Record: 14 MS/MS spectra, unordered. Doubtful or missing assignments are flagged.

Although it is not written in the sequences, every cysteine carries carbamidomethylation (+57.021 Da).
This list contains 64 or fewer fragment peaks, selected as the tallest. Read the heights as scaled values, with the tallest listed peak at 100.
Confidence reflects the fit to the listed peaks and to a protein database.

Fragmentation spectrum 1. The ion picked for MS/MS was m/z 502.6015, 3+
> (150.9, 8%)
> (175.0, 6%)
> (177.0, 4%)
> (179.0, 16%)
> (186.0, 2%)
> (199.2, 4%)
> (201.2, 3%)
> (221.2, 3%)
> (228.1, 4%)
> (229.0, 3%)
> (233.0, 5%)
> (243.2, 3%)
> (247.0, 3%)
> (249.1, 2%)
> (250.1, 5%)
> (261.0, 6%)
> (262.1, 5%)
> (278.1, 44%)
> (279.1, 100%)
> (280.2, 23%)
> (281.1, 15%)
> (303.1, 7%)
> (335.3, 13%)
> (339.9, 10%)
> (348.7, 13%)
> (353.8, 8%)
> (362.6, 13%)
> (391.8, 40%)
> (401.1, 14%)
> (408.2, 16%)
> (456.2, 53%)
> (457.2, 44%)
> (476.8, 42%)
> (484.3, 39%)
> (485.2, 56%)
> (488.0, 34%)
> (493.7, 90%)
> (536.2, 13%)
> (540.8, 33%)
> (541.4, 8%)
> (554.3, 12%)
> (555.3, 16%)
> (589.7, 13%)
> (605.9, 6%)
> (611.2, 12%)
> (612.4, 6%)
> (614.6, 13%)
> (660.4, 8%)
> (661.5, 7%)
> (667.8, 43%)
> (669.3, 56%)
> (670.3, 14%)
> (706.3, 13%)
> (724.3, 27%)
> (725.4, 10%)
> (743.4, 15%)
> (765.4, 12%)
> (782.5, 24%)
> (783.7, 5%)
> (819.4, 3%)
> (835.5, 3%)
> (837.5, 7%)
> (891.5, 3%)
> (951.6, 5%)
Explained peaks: y2 at 279.1; y4 at 555.3; y5 at 669.3; y5++ at 335.3; y6 at 782.5; y6++ at 391.8; y8++ at 476.8; y9++ at 540.8; y12++ at 667.8; b6 at 554.3; b7 at 611.2; b8 at 724.3; b8++ at 362.6; b9 at 837.5; b10 at 951.6; b12++ at 614.6; y6-NH3 at 765.4; b6-H2O at 536.2; b8-H2O at 706.3; b8-H2O++ at 353.8; b9-H2O at 819.4; y3 or b5-H2O at 408.2; y5 13C at 670.3; b8 13C at 725.4
Shortlist: {"GDGPVQGIINFEQK(+4)": "99%"}

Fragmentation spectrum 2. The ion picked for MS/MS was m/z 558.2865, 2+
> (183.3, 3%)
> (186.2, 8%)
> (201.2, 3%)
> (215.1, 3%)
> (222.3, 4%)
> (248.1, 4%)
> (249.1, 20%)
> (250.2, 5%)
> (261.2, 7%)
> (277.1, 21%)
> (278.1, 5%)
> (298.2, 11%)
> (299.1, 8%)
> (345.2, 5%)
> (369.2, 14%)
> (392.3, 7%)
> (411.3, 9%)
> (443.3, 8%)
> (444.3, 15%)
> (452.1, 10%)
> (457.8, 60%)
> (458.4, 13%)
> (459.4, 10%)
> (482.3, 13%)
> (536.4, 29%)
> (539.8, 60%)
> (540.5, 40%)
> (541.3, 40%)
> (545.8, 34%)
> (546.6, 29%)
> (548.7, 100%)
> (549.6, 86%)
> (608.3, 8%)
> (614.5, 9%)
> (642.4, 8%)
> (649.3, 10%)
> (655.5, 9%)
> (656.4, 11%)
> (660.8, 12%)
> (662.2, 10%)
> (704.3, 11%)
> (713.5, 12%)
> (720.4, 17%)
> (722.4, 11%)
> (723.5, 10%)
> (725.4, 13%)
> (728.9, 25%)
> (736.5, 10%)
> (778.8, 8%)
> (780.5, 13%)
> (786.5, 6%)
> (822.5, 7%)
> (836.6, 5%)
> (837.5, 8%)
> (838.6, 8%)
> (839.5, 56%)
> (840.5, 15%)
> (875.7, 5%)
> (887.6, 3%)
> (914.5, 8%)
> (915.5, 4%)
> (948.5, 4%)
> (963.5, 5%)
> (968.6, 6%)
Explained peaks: y2 at 222.3; y3 at 369.2; y4 at 482.3; y6 at 725.4; y7 at 839.5; y8 at 968.6; b2 at 277.1; y7-NH3 at 822.5; b8-NH3 at 948.5; a2 at 249.1; y7 13C at 840.5
Shortlist: {"FENNELFAK(+4)": "99%"}

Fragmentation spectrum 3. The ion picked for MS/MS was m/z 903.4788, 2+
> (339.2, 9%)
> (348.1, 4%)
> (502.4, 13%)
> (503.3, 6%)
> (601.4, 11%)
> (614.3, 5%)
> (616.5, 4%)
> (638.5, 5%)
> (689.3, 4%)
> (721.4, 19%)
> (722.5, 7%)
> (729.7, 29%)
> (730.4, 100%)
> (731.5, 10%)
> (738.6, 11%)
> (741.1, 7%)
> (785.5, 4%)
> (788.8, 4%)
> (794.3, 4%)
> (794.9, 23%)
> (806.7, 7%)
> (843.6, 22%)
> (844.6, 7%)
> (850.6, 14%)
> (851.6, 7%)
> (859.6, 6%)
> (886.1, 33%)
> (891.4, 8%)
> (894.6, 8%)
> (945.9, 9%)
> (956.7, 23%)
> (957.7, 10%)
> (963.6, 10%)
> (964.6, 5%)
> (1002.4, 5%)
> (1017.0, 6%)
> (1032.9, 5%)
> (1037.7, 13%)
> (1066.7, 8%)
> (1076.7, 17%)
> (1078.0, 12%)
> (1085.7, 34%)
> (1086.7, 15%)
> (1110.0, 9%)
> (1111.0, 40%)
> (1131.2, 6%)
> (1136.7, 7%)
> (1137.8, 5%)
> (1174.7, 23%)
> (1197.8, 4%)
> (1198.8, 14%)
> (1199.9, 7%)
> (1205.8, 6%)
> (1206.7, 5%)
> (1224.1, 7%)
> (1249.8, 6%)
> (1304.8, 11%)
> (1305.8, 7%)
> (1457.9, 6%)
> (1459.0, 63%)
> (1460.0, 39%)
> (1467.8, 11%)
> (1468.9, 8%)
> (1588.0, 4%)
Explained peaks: y3 at 339.2; y4 at 502.4; y5 at 601.4; y6 at 730.4; y7 at 843.6; y8 at 956.7; y9 at 1085.7; y10 at 1198.8; y12 at 1459.0; y13 at 1588.0; b3 at 348.1; b6 at 721.4; b7 at 850.6; b8 at 963.6; b9 at 1076.7; b10 at 1205.8; b11 at 1304.8; b12 at 1467.8; y13-H2O++ at 785.5; precursor-H2O++ at 894.6; b6 13C at 722.5; y6 13C at 731.5; y7 13C at 844.6; b7 13C at 851.6; y8 13C at 957.7; b8 13C at 964.6; y9 13C at 1086.7; y10 13C at 1199.9; b10 13C at 1206.7; b11 13C at 1305.8; y12 13C at 1460.0; b12 13C at 1468.9
Shortlist: {"AFEPYLEILEVYSTK(+4)": "99%"}

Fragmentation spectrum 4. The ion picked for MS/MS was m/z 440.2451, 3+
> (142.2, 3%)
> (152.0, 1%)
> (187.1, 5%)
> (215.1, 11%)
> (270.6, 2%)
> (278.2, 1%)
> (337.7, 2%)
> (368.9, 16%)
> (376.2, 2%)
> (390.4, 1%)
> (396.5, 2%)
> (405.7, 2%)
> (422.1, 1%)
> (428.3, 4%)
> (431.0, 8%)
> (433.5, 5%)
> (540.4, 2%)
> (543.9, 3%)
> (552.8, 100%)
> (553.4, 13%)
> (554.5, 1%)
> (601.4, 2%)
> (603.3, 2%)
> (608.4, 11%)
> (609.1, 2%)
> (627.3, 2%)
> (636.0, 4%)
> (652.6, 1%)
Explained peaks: y4++ at 270.6; y10++ at 552.8; y10+++ at 368.9; b2 at 215.1; y10-H2O++ at 543.9; a2 at 187.1
Shortlist: {"LTPTHAASPVYR(+6)": "80%", "none of these": "20%"}

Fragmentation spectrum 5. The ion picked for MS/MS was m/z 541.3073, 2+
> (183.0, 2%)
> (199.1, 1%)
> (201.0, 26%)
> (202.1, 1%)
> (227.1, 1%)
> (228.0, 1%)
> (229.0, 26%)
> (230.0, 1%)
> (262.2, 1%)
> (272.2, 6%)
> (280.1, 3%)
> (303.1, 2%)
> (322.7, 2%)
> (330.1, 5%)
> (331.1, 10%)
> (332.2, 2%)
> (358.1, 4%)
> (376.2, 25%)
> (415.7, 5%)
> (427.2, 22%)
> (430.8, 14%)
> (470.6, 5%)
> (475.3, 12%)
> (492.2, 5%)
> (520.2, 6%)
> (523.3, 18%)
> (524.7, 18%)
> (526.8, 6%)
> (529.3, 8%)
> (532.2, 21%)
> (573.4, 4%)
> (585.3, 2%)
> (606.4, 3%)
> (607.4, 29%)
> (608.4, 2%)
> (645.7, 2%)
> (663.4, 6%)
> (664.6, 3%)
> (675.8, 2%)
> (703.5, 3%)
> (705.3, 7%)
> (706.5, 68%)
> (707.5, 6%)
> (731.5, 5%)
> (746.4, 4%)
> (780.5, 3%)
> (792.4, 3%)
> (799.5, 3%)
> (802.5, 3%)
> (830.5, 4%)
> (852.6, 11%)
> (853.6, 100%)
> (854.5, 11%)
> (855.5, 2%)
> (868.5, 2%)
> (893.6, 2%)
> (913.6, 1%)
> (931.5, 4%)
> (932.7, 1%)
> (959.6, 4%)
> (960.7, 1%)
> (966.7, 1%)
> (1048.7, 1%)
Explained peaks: y2 at 280.1; y5 at 607.4; y6 at 706.5; y7 at 853.6; y7++ at 427.2; b2 at 229.0; b3 at 376.2; b4 at 475.3; b6 at 703.5; b7 at 802.5; b8 at 931.5; b3-H2O at 358.1; a2 at 201.0; precursor-H2O++ at 532.2; y5 13C at 608.4; y6 13C at 707.5; y7 13C at 854.5; b8 13C at 932.7
Shortlist: {"DLFVDLVEK(+4)": "99%"}

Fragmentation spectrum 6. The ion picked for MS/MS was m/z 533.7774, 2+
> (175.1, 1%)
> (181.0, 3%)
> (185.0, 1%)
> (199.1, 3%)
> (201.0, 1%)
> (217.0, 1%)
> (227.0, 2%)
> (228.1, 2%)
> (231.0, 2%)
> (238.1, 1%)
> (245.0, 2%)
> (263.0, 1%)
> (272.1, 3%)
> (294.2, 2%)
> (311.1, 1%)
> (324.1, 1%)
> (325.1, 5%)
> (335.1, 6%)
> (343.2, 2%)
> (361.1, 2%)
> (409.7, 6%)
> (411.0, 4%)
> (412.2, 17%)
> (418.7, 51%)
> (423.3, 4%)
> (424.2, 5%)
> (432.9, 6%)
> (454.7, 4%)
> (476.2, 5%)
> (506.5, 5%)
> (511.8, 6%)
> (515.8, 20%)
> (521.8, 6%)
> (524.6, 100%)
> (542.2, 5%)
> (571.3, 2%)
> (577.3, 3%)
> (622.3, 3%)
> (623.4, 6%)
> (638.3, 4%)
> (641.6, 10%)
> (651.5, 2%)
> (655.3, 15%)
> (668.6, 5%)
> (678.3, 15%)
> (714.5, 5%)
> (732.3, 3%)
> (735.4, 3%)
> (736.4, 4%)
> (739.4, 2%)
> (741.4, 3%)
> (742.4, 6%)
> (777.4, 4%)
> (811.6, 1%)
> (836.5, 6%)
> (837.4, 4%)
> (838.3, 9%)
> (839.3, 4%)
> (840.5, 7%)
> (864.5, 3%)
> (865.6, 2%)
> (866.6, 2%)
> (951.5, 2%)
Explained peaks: y1 at 181.0; y3 at 325.1; y4 at 412.2; y7 at 739.4; y8 at 836.5; y8++ at 418.7; y9++ at 476.2; b2 at 231.0; b5 at 542.2; b6 at 655.3; b7 at 742.4; precursor-H2O++ at 524.6; y8 13C at 837.4
Shortlist: {"DDPTLLSSGR(+6)": "99%"}

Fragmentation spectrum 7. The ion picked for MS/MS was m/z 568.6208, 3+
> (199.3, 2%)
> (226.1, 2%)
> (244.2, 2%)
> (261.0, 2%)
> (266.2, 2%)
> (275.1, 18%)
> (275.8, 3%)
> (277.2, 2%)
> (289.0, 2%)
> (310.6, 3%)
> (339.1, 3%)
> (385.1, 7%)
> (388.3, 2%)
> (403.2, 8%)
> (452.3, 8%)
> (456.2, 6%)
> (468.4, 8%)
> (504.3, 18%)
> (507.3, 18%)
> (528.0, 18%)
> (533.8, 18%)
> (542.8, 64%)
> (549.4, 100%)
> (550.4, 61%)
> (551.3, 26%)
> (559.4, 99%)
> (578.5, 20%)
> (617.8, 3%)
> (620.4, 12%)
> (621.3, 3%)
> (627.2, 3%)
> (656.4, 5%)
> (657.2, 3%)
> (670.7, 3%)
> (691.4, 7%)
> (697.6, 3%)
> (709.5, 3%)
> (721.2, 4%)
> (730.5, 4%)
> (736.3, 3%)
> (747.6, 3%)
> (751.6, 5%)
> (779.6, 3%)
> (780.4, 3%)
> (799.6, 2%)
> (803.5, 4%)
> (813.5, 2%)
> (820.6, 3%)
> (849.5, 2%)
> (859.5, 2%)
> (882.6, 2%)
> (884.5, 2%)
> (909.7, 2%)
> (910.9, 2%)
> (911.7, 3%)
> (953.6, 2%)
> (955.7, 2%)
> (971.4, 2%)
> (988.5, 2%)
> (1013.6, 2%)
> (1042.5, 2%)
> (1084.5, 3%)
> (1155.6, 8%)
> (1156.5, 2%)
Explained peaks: y4 at 452.3; y5 at 549.4; y5++ at 275.1; y6 at 620.4; y7 at 691.4; y8 at 820.6; y15++ at 751.6; b8 at 813.5; b9 at 884.5; b10++ at 507.3; b11 at 1084.5; b11++ at 542.8; b12 at 1155.6; b12++ at 578.5; b11-H2O++ at 533.8; b13-H2O++ at 617.8; y6 13C at 621.3; b12 13C at 1156.5
Shortlist: {"AMIGHTDSAEAAPGTIR(+6)": "90%"}

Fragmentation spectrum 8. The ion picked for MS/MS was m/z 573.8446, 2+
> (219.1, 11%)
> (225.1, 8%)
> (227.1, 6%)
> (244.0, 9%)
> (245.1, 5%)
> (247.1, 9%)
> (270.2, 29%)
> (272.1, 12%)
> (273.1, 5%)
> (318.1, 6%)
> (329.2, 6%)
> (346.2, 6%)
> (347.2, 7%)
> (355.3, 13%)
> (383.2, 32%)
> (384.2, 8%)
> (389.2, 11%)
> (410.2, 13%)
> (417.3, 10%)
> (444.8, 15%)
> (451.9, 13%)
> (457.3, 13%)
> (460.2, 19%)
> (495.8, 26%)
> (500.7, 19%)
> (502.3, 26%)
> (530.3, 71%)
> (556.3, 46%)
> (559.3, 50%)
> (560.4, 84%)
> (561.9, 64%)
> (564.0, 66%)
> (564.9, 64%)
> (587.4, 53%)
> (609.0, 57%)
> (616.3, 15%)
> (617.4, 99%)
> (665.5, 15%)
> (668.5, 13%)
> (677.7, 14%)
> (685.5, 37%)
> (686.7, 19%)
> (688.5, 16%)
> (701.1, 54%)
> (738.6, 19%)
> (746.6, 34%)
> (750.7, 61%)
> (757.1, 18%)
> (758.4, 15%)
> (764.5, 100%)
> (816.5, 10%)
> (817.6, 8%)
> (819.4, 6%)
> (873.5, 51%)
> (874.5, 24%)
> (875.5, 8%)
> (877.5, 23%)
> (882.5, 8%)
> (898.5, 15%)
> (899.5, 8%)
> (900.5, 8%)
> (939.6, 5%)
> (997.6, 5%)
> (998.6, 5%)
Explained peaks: y6 at 560.4; y7 at 617.4; y8 at 764.5; y9 at 877.5; y10++ at 495.8; b3 at 270.2; b4 at 383.2; b5 at 530.3; b6 at 587.4; b10 at 939.6; a4 at 355.3; a5 at 502.3; b4 13C at 384.2
Shortlist: {"GVLLFGPPGTGK(+4)": "99%"}

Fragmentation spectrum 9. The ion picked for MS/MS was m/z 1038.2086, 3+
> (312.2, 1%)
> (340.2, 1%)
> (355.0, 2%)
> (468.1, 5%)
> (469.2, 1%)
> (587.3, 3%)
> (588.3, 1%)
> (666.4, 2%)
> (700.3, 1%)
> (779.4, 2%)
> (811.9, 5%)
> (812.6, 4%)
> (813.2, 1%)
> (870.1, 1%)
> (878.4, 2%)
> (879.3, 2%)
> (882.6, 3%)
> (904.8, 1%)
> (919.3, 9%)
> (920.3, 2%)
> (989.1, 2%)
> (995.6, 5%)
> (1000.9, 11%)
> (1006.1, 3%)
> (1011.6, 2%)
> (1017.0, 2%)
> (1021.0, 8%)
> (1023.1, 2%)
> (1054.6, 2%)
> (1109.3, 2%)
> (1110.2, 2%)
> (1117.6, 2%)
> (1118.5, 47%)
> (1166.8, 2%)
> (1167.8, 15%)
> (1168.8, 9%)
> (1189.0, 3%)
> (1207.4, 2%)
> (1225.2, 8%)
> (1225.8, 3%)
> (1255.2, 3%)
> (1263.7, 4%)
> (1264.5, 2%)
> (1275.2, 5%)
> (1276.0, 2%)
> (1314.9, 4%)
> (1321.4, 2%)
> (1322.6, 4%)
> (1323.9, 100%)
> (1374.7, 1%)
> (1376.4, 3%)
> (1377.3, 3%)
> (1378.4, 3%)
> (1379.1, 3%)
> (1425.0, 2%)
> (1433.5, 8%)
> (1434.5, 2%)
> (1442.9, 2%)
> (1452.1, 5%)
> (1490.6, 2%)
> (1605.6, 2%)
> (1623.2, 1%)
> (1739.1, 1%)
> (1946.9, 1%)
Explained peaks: y5 at 587.3; y14++ at 811.9; y20++ at 1118.5; y21++ at 1167.8; y22++ at 1225.2; y24+++ at 882.6; y26++ at 1452.1; y27+++ at 1000.9; b4 at 468.1; b7 at 779.4; b23++ at 1263.7; b26++ at 1433.5; y18-H2O++ at 1017.0; y20-H2O++ at 1109.3; y25-H2O+++ at 919.3; b19-H2O++ at 1021.0; b4 13C at 469.2; y5 13C at 588.3
Shortlist: {"LPEQPVDVPSEIADSSMTR(+6)PQELPELPK(+4)": "90%"}

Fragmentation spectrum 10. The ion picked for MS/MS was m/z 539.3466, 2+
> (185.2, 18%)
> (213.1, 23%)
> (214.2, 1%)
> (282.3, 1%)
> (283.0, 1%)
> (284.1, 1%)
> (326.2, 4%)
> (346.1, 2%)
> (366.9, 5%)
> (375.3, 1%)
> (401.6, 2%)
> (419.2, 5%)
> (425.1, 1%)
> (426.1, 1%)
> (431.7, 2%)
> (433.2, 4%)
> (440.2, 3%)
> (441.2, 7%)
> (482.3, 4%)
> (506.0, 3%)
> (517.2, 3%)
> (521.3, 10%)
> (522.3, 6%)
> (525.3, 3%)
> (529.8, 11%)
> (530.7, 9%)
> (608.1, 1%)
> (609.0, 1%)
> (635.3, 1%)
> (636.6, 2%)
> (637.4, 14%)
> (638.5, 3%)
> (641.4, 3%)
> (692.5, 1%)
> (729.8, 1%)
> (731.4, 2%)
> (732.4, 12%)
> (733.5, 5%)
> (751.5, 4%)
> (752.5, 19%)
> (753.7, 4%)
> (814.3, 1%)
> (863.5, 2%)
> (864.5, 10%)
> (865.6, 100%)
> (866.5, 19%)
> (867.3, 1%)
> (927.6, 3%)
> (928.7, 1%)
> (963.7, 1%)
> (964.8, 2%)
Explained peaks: y5 at 637.4; y6 at 752.5; y7 at 865.6; y7++ at 433.2; b2 at 213.1; b3 at 326.2; b4 at 441.2; b8 at 927.6; a2 at 185.2; y5 13C at 638.5; y6 13C at 753.7; y7 13C at 866.5; b8 13C at 928.7
Shortlist: {"LVLDPYLLK(+4)": "99%"}

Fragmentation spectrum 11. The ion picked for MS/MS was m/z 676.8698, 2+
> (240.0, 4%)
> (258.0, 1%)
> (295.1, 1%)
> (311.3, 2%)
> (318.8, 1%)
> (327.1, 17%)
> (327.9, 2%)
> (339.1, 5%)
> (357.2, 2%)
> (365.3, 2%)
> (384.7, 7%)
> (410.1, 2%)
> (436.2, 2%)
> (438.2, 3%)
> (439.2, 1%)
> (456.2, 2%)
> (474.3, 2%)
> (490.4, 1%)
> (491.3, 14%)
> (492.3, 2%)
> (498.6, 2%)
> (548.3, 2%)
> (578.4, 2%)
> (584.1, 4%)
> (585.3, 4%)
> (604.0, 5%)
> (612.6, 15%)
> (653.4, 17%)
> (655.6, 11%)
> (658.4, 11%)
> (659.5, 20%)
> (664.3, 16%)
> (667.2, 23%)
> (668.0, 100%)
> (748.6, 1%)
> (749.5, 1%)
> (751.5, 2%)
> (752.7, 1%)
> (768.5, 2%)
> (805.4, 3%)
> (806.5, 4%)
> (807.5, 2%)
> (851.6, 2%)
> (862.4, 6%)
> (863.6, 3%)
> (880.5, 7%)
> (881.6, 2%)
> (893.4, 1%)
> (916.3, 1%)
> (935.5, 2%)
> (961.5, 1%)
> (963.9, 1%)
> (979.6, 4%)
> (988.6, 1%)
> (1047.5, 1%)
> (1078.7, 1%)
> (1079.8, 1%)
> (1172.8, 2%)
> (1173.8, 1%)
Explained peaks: y5 at 491.3; y6 at 653.4; y6++ at 327.1; y7++ at 384.7; y10++ at 548.3; y11++ at 612.6; b5 at 585.3; b7 at 862.4; b11 at 1172.8; y7-NH3 at 751.5; y8-NH3 at 880.5; y9-NH3 at 979.6; b2-H2O at 240.0; b3-H2O at 339.1; b4-H2O at 438.2; precursor-H2O++ at 668.0; y5 13C at 492.3; y7-NH3 13C at 752.7; b7 13C at 863.6; y8-NH3 13C at 881.6; b11 13C at 1173.8
Shortlist: {"EQVVEDR(+6)PVGGR(+6)": "99%"}

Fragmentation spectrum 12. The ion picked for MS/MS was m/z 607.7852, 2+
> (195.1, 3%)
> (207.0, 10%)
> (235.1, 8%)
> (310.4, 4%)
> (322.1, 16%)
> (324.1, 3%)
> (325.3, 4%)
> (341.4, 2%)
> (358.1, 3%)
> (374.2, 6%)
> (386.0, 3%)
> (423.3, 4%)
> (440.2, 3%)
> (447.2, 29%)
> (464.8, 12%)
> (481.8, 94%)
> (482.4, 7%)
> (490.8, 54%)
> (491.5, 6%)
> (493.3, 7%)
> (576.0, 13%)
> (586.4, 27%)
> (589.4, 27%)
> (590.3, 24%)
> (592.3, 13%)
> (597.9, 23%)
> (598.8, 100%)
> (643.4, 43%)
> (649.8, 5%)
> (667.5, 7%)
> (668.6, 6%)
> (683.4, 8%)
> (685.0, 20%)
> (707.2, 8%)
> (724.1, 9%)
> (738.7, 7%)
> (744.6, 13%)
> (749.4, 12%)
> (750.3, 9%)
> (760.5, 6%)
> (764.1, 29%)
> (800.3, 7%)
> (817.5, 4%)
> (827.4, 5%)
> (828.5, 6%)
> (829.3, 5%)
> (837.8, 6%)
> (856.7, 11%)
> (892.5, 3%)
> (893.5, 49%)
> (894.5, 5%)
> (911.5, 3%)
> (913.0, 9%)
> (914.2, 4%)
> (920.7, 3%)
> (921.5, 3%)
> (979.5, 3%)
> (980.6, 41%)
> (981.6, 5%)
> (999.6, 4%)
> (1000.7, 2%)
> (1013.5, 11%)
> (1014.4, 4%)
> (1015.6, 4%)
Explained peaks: no assignments
Shortlist: no reliable match

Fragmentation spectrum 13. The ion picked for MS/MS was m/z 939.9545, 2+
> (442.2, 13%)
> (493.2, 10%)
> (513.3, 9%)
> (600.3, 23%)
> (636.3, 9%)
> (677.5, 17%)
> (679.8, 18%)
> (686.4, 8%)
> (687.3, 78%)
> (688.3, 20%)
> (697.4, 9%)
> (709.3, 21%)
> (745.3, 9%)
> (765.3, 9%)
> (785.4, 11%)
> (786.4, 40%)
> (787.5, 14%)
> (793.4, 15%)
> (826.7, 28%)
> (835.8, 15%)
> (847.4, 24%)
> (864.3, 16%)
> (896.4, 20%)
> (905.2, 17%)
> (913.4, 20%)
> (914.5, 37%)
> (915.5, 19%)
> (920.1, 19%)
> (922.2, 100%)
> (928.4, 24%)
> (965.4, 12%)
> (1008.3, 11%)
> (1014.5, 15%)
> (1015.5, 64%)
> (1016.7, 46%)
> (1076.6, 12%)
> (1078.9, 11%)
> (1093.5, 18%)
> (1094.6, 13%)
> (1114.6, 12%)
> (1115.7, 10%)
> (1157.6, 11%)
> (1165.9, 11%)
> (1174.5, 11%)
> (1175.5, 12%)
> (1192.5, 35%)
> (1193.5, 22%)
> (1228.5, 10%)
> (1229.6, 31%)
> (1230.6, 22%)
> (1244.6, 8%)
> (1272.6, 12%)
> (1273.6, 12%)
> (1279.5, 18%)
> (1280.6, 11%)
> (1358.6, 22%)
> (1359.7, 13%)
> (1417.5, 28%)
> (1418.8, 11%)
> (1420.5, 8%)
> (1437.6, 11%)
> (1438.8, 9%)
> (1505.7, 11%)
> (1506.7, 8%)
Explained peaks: y3 at 442.2; y4 at 513.3; y5 at 600.3; y6 at 687.3; y7 at 786.4; y8 at 914.5; y9 at 1015.5; y10 at 1114.6; y11 at 1229.6; y12 at 1358.6; y12++ at 679.8; y13 at 1505.7; b7 at 765.3; b8 at 864.3; b9 at 965.4; b10 at 1093.5; b11 at 1192.5; b12 at 1279.5; b14 at 1437.6; b11-H2O at 1174.5; b11-NH3 at 1175.5; b14-NH3 at 1420.5; a5 at 493.2; b8-NH3 or y15++ at 847.4; y6 13C at 688.3; y7 13C at 787.5; y8 13C at 915.5; y9 13C at 1016.7; b10 13C at 1094.6; y10 13C at 1115.7; b11 13C at 1193.5; y11 13C at 1230.6; b12 13C at 1280.6; y12 13C at 1359.7; b14 13C at 1438.8; y13 13C at 1506.7
Shortlist: {"NASTFEDVTQVSSAYQK(+4)": "99%"}

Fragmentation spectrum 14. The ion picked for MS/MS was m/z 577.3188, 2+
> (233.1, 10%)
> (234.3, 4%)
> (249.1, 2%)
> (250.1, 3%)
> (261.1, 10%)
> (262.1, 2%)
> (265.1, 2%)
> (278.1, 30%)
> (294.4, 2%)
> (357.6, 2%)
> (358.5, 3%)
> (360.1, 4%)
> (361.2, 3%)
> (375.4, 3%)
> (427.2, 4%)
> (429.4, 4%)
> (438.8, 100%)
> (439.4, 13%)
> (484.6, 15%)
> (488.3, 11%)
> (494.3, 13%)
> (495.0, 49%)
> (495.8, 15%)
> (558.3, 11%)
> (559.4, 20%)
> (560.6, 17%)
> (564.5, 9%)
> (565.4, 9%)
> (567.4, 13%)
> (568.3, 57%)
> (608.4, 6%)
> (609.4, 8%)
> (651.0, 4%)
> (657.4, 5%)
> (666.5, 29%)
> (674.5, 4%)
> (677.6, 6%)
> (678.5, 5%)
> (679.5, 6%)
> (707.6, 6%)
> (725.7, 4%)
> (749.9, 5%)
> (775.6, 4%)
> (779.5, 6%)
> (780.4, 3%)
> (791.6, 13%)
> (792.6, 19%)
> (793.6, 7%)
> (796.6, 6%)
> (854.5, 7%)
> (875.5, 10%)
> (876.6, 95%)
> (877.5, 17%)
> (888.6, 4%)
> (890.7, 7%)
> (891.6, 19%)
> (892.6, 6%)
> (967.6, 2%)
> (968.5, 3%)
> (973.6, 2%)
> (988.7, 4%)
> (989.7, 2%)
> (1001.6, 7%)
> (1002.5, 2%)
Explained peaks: y2 at 294.4; y5 at 609.4; y6 at 666.5; y7 at 779.5; y8 at 876.6; y8++ at 438.8; b2 at 278.1; b4 at 488.3; b2-NH3 at 261.1; b6-NH3 at 657.4; a2 at 250.1; precursor-H2O++ at 568.3; y7 13C at 780.4; y8 13C at 877.5
Shortlist: {"YNPIGESVLR(+6)": "99%"}

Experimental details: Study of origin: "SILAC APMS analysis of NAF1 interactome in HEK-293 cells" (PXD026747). Sample organism: Homo sapiens. Proteins were proteolysed with trypsin. The data come from LTQ Orbitrap Elite. Fragment m/z values are accurate only to about 0.5.